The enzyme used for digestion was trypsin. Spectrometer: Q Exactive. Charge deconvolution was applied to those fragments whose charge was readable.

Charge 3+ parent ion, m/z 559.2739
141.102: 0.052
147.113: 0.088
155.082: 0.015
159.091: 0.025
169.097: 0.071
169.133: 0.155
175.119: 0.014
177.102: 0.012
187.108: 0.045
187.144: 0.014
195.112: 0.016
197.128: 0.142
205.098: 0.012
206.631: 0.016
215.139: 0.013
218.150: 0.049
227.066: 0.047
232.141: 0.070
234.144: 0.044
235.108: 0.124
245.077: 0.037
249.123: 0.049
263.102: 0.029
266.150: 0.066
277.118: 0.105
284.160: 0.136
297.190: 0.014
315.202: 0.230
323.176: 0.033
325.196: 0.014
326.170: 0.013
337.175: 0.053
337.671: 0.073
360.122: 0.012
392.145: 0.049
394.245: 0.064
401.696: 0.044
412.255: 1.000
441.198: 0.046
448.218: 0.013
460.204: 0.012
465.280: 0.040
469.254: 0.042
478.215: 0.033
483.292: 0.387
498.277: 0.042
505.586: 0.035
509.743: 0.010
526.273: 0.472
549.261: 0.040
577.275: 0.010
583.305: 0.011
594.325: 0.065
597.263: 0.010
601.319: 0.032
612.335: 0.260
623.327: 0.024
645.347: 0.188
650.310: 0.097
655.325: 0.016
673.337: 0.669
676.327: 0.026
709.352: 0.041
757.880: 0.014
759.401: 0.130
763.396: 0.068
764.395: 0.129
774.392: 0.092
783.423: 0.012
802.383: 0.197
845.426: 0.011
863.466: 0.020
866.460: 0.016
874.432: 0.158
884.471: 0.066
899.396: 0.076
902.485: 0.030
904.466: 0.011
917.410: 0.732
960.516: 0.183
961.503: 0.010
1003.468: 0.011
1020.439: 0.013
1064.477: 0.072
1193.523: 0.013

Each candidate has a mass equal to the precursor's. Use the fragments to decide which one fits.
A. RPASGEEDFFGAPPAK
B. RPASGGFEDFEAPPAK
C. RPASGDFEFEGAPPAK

B, peptide RPASGGFEDFEAPPAK.

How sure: 0.99
What each peak is: 141.102 int(PA-CO); 147.113 y1; 169.097 int(PA); 177.102 int(GF-CO); 195.112 int(PP); 205.098 int(GF); 206.631 y4^2; 218.150 y2; 227.066 int(ED-H2O); 235.108 int(DF-CO); 245.077 int(ED); 249.123 int(FE-CO); 263.102 int(DF); 266.150 int(APP); 277.118 int(FE); 297.190 y3-H2O; 315.202 y3; 325.196 b3; 337.175 b7^2; 392.145 int(FED); 394.245 y4-H2O; 401.696 b8^2; 412.255 y4; 469.254 b5; 483.292 y5; 498.277 a6; 526.273 b6; 594.325 y6-H2O; 597.263 b11^2; 612.335 y6; 645.347 a7; 655.325 b7-H2O; 673.337 b7; 759.401 y7; 774.392 a8; 802.383 b8; 874.432 y8; 899.396 b9-H2O; 917.410 b9; 1003.468 y9; 1064.477 b10; 1193.523 b11